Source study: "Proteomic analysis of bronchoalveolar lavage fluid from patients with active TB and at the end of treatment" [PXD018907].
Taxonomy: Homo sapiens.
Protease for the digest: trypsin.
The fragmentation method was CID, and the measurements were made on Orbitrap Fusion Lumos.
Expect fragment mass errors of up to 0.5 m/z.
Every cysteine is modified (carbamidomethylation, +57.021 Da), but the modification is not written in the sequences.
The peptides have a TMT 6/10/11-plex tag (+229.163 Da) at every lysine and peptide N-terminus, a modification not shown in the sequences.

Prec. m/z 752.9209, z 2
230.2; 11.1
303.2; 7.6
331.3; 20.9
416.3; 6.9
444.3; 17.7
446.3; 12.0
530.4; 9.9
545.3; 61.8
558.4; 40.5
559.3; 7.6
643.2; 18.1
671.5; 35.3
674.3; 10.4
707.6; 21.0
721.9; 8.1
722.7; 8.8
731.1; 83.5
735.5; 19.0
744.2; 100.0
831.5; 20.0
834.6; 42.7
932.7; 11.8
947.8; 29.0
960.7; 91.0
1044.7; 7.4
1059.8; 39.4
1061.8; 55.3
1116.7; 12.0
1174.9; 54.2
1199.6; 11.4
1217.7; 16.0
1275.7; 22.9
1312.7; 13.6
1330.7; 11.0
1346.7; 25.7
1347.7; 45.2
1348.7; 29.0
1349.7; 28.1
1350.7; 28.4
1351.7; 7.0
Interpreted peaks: a1 at 303.2, b1 at 331.3, a2 at 416.3, b2 at 444.3, y4 at 446.3, a3 at 530.4, y5 at 545.3, b3 at 558.4, b3 isotope at 559.3, b4 at 671.5, y6 at 674.3, prec-H2O++ at 744.2, b5 at 831.5, y7 at 834.6, b6 at 960.7, y9-NH3 at 1044.7, b7 at 1059.8, y9 at 1061.8, b8 at 1116.7, y10 at 1174.9, b9-H2O at 1199.6, b9 at 1217.7, b10-H2O at 1312.7, b10 at 1330.7
Call: TLNICEVGTIR
Assignment confidence: high, 99%
Formula: C61[13C]4H114N17[15N]O20S
Error: -0.6 ppm
From protein: Complement component C6 (C6, P13671)
Protein's organism: Homo sapiens
Order not fixed by the main ion series: none